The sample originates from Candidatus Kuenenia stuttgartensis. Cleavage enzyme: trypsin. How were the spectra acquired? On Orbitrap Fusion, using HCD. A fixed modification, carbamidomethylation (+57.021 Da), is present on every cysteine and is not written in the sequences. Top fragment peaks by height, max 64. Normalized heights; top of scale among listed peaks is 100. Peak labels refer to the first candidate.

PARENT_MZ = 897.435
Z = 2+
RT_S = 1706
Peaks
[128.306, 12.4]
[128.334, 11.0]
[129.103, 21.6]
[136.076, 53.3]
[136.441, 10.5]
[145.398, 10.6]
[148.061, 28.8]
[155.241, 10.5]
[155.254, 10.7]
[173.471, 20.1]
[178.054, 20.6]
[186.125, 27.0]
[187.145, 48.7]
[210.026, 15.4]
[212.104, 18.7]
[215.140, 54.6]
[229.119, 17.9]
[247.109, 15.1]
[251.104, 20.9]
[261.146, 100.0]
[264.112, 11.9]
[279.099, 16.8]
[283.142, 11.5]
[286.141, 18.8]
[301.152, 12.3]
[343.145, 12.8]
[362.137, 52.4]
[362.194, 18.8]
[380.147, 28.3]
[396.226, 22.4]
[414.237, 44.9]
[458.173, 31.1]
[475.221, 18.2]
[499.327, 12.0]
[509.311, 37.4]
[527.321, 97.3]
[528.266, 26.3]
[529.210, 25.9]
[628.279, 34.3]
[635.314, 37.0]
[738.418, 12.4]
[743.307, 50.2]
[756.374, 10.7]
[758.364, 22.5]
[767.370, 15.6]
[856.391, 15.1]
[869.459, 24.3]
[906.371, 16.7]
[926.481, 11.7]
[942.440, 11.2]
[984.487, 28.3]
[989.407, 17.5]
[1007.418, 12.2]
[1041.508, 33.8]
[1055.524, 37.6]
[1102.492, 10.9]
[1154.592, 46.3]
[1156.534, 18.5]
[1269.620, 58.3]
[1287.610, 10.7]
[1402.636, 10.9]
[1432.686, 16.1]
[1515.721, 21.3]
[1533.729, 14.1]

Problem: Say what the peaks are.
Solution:
261.15	y2+
527.32	b5+
1269.62	b12+
215.14	TL internal
136.08	imm(Y)
362.14	DYT-H2O internal
187.15	TL-CO internal
1154.59	b11+
414.24	b4+
1055.52	b10+
509.31	b5-H2O+
635.31	b12++
628.28	PNMDAV internal
458.17	PNMD internal
148.06	y1+
984.49	b9+
380.15	DYT internal
186.13	GK internal
528.27	b10++
529.21	PNMDA internal
869.46	b8+
758.36	b14-H2O++
396.23	b4-H2O+
1515.72	b14-H2O+
251.10	DY-CO internal
362.19	y3+
286.14	b3+
212.10	PN internal
229.12	b2+
279.10	DY internal
1432.69	b13+
767.37	b14++
1533.73	b14+
343.15	PNM internal
738.42	b7+
301.15	DGK internal
499.33	a5+

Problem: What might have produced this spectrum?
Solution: IDGKLPNMDAVDYTLE
Probability correct: 99%
Alternatives: none close

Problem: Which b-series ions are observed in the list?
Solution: b2, b3, b4, b5, b7, b8, b9, b10, b11, b12, b13 and b14.

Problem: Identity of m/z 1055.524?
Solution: At m/z 1055.524: b10+, corresponding to the first 10 residues (IDGKLPNMDA), charge 1+.

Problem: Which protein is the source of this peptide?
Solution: Putative outer membrane protein (OMP) (KSMBR1_1628, Q1PZX1, Kuenenia stuttgartiensis), residues 355 to 370 (shared; other genes: 1).